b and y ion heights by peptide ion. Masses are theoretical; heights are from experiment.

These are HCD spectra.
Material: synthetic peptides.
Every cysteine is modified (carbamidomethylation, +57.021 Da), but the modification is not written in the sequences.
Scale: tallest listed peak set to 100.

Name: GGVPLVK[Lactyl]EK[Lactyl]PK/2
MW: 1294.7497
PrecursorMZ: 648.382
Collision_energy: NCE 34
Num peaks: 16
115.050 2 b(2)
147.113 21 y(1)
214.119 9 b(3)
244.166 26 y(2)
311.171 4 b(4)
424.255 3 b(5)
436.758 8 y(6)^2+
444.282 21 y(3)
493.300 4 y(7)^2+
541.826 100 y(8)^2+
573.324 17 y(4)
575.329 2 b(10)^2+
773.440 55 y(5)
872.509 82 y(6)
985.593 33 y(7)
1082.646 55 y(8)

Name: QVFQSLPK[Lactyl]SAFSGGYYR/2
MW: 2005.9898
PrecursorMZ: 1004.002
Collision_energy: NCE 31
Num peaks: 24
175.119 11 y(1)
228.134 31 b(2)
375.203 18 b(3)
501.246 5 y(3)
544.293 1 b(9)^2+
558.267 4 y(4)
590.293 6 b(5)
615.289 5 y(5)
652.817 9 y(11)^2+
702.321 16 y(6)
703.377 11 b(6)
709.359 2 y(12)^2+
849.389 12 y(7)
920.426 4 y(8)
1000.546 1 b(8)
1007.458 8 y(9)
1087.578 1 b(9)
1207.574 9 y(10)
1304.627 100 y(11)
1417.711 9 y(12)
1504.743 24 y(13)
1506.759 1 b(14)
1632.802 5 y(14)
1878.938 1 y(16)

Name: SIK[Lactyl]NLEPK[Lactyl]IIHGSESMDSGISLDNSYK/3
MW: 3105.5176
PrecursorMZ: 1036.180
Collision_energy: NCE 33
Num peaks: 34
147.113 13 y(1)
199.108 3 y(3)^2+
201.123 14 b(2)
258.145 6 b(4)^2+
310.176 14 y(2)
397.208 18 y(3)
401.239 39 b(3)
511.251 41 y(4)
515.282 14 b(4)
626.278 22 y(5)
628.366 19 b(5)
739.362 6 y(6)
826.394 40 y(7)
913.897 12 y(17)^2+
939.478 8 y(8)
970.439 7 y(18)^2+
996.500 15 y(9)
1026.981 26 y(19)^2+
1083.532 38 y(10)
1084.531 15 b(19)^2+
1175.565 100 y(21)^2+
1198.559 12 y(11)
1240.087 16 y(22)^2+
1296.629 14 y(23)^2+
1329.599 5 y(12)
1353.650 17 y(24)^2+
1355.666 4 b(24)^2+
1416.631 12 y(13)
1453.708 10 y(25)^2+
1545.674 4 y(14)
1632.706 8 y(15)
1689.727 37 y(16)
1826.786 17 y(17)
1939.870 8 y(18)

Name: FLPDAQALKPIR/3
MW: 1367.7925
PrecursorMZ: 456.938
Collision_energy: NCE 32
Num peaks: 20
175.119 100 y(1)
193.132 1 y(3)^2+
257.179 3 y(4)^2+
261.160 15 b(2)
288.203 7 y(2)
349.240 5 y(6)^2+
385.256 22 y(3)
413.269 2 y(7)^2+
448.787 24 y(8)^2+
473.239 1 b(4)
506.301 10 y(9)^2+
513.351 9 y(4)
544.277 2 b(5)
554.827 58 y(10)^2+
626.435 8 y(5)
697.472 13 y(6)
825.531 3 y(7)
896.568 4 y(8)
1011.595 2 y(9)
1108.647 1 y(10)

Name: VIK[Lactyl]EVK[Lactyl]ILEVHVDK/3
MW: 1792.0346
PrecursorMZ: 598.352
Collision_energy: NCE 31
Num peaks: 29
147.113 35 y(1)
213.160 26 b(2)
249.637 2 y(4)^2+
262.140 27 y(2)
299.171 8 y(5)^2+
321.197 1 b(5)^2+
361.208 18 y(3)
413.276 28 b(3)
420.235 23 y(7)^2+
421.255 19 b(6)^2+
476.777 3 y(8)^2+
477.797 5 b(7)^2+
498.267 56 y(4)
534.339 2 b(8)^2+
542.318 52 b(4)
576.835 12 y(9)^2+
597.336 32 y(5)
626.369 10 y(10)^2+
641.387 49 b(5)
690.890 2 y(11)^2+
726.378 53 y(6)
790.948 27 y(12)^2+
839.462 100 y(7)
841.503 40 b(6)
847.490 10 y(13)^2+
952.546 55 y(8)
1152.662 31 y(9)
1251.731 17 y(10)
1380.773 7 y(11)

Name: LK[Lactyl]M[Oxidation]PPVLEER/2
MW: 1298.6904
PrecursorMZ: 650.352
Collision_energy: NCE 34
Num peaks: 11
175.119 19 y(1)
304.162 10 y(2)
314.207 47 b(2)
371.708 3 y(6)^2+
420.235 12 y(7)^2+
433.204 2 y(3)
461.243 8 b(3)
546.288 5 y(4)
742.409 14 y(6)
839.462 100 y(7)
986.498 24 y(8)

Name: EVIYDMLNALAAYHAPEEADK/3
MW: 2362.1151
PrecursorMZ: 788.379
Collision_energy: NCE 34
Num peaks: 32
147.113 12 y(1)
229.118 100 b(2)
262.140 13 y(2)
333.177 14 y(3)
342.202 16 b(3)
448.709 5 y(8)^2+
462.219 12 y(4)
505.266 2 b(4)
530.241 2 y(9)^2+
565.759 4 y(10)^2+
591.262 3 y(5)
601.278 6 y(11)^2+
620.293 2 b(5)
657.820 8 y(12)^2+
688.315 88 y(6)
693.338 6 y(13)^2+
750.360 19 y(14)^2+
759.352 53 y(7)
806.902 13 y(15)^2+
864.417 2 b(7)
872.422 11 y(16)^2+
896.411 41 y(8)
929.936 10 y(17)^2+
1011.467 12 y(18)^2+
1059.474 36 y(9)
1068.009 5 y(19)^2+
1130.511 39 y(10)
1201.548 58 y(11)
1314.632 33 y(12)
1385.670 15 y(13)
1499.713 19 y(14)
1612.797 4 y(15)

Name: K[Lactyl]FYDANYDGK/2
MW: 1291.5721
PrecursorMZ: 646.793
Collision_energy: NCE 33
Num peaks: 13
147.113 12 y(1)
204.134 30 y(2)
319.161 33 y(3)
348.192 31 b(2)
482.225 28 y(4)
511.255 15 b(3)
596.267 18 y(5)
626.282 5 b(4)
667.305 40 y(6)
697.319 2 b(5)
782.332 41 y(7)
945.395 100 y(8)
1092.463 40 y(9)